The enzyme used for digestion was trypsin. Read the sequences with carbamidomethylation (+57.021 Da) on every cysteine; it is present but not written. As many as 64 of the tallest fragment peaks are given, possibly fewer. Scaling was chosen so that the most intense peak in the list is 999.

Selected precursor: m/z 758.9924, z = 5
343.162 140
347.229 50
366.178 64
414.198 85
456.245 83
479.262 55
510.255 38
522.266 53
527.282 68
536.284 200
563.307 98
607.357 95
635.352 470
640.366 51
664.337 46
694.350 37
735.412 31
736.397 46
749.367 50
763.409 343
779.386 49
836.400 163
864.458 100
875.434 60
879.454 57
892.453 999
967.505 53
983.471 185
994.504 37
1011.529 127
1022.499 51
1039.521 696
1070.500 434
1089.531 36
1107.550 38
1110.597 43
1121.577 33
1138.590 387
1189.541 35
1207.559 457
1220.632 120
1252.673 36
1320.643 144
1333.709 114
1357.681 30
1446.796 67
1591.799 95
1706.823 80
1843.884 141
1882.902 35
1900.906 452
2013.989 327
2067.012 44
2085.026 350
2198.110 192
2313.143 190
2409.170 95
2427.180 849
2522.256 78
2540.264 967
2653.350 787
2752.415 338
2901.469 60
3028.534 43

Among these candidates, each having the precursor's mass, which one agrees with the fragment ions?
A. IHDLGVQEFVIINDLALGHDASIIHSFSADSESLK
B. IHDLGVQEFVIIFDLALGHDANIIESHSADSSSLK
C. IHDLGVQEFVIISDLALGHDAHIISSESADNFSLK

IHDLGVQEFVIINDLALGHDASIIHSFSADSESLK, listed as A. Matched b and y ions per candidate: 29 for A, 14 for B and 14 for C.

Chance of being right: 0.99
Peak assignments: 347.229 (y3+); 563.307 (y5+); 749.367 (y7+); 836.400 (y8+); 983.471 (y9+); 1070.500 (y10+); 1207.559 (y11+); 1320.643 (y12+); 1591.799 (y15+); 1706.823 (y16+); 1843.884 (y17+); 1900.906 (y18+); 2013.989 (y19+); 2085.026 (y20+); 2198.110 (y21+); 2313.143 (y22+); 2427.180 (y23+); 2540.264 (y24+); 2653.350 (y25+); 2752.415 (y26+); 3028.534 (y28+); 366.178 (b3+); 479.262 (b4+); 536.284 (b5+); 635.352 (b6+); 763.409 (b7+); 892.453 (b8+); 1039.521 (b9+); 1138.590 (b10+); 1189.541 (y11-H2O+); 1882.902 (y18-H2O+); 2067.012 (y20-H2O+); 2409.170 (y23-H2O+); 2522.256 (y24-H2O+); 875.434 (b8-NH3+); 1022.499 (b9-NH3+); 607.357 (a6+); 735.412 (a7+); 864.458 (a8+); 1011.529 (a9+); 1110.597 (a10+); 343.162 (internal-IND); 414.198 (internal-GVQE); 456.245 (internal-IIND)